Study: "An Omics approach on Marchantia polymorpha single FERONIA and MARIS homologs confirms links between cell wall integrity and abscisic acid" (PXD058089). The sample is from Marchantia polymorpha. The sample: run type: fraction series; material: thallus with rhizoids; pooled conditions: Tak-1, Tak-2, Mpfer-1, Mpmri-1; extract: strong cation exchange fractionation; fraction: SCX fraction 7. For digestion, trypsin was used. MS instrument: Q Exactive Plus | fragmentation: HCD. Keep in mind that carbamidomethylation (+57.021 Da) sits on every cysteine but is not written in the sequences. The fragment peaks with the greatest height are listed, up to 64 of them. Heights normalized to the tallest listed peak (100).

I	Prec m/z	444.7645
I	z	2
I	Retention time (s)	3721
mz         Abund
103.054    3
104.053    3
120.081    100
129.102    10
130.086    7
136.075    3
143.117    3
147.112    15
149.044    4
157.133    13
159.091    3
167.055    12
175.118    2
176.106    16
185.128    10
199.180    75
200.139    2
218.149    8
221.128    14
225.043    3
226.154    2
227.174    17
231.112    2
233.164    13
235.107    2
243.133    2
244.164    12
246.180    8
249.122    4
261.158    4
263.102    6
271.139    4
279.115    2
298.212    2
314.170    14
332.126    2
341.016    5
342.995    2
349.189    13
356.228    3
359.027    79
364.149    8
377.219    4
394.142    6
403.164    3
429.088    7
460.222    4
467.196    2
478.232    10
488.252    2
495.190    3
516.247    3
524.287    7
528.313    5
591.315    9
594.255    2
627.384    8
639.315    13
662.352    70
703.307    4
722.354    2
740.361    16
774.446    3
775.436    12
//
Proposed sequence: LIAIEMAK
ID confidence: near certain, 99%
Molecular formula: C40H73N9O11S; Theoretical neutral mass: 887.5150 Da; Mass error: -0.6 ppm; Backbone bonds with an ion: 7 of 7; Precursor neutral mass: 887.514 Da
Explained peaks: 104.053 is imm(M) | 129.102 is y1-H2O | 130.086 is y1-NH3 | 147.112 is y1 | 199.180 is a2 | 200.139 is y2-H2O | 218.149 is y2 | 227.174 is b2 | 298.212 is b3 | 314.170 is AIE internal | 332.126 is EMA internal | 349.189 is y3 | 460.222 is y4-H2O | 478.232 is y4 | 591.315 is y5 | 662.352 is y6 | 775.436 is y7
Probably co-isolated: FTDFMVK (2+), giving 246.180 is y2 | 249.122 is b2 | 364.149 is b3 | 377.219 is y3 | 524.287 is y4 | 639.315 is y5 | 740.361 is y6